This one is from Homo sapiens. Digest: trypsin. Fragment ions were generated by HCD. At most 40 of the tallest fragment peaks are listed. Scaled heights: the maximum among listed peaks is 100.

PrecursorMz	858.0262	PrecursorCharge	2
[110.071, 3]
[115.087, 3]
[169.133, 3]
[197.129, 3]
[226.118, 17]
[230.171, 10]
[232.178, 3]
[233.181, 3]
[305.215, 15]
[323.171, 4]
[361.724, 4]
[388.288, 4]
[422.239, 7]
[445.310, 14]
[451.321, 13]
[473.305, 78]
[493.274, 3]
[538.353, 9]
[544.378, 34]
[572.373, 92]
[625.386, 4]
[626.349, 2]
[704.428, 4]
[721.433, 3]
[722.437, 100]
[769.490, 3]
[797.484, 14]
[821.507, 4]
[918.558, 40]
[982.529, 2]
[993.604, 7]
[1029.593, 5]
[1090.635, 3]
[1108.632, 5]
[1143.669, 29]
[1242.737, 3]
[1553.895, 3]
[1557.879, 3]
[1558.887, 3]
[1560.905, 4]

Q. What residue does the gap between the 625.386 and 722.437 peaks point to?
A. The distance between the peaks is 97.051, which fits the residue mass of proline (P), 97.053.

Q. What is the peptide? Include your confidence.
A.
- [+304.2071]-PAVPQPVPSSK[+304.2071] (probable, 90%)

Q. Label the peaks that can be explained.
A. VP-CO internal = 169.133 | VP internal = 197.129 | PQ internal = 226.118 | intact tag = 305.215 | PQP internal = 323.171 | VPQP internal = 422.239 | a2 = 445.310 | y1 = 451.321 | b2 = 473.305 | y2 = 538.353 | a3 = 544.378 | b3 = 572.373 | y3 = 625.386 | y4-H2O = 704.428 | y4 = 722.437 | a5 = 769.490 | b5 = 797.484 | y5 = 821.507 | y6 = 918.558 | b7 = 993.604 | y7-NH3 = 1029.593 | y8 = 1143.669 | y9 = 1242.737